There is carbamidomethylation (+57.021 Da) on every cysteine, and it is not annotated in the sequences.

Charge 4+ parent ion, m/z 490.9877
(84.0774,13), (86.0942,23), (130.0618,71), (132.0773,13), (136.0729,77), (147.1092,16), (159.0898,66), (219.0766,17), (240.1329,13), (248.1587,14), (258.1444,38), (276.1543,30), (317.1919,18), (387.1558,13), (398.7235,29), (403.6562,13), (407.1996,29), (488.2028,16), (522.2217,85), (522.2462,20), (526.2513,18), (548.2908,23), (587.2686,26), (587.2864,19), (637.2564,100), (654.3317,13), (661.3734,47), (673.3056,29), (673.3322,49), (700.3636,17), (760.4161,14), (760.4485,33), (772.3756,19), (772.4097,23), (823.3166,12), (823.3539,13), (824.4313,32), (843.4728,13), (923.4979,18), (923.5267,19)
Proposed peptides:
  YPIEHGIITNWDDMEK (90%)
Modifications: none
Formula: C88H129N21O28S
Calculated monoisotopic mass: 1959.9037 Da
Mass error: +9.2 ppm
Share of listed intensity explained: 44%
Bond coverage: 6 of 15
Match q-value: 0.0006
Observed mass: 1959.922 Da
Stretches of unproven order: Y1-I8, T9-N10, E15-K16
Peak assignments: 276.1543 (y2+); 407.1996 (y3+); 522.2217 (y4+); 637.2564 (y5+); 823.3166 (y6+); 923.4979 (b8+); 258.1444 (y2-H2O+); 403.6562 (y6-NH3++); 654.3317 (b11-NH3++); 86.0942 (imm L/I); 136.0729 (imm Y); 159.0898 (imm W)

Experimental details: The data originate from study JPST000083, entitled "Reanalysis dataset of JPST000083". Taxon: Homo sapiens. iPSC protein digest analysed without prefractionation on a two-meter monolithic silica C18 capillary column coupled to a TripleTOF 5600; data searched with ProteinPilot, X!Tandem and Comet against UniProt/Swiss-Prot human. Recorded for this sample: strain: 414C2 induced pluripotent stem cell line; material: cells. Digestion of the proteins employed trypsin. Analysis was carried out on TripleTOF 5600.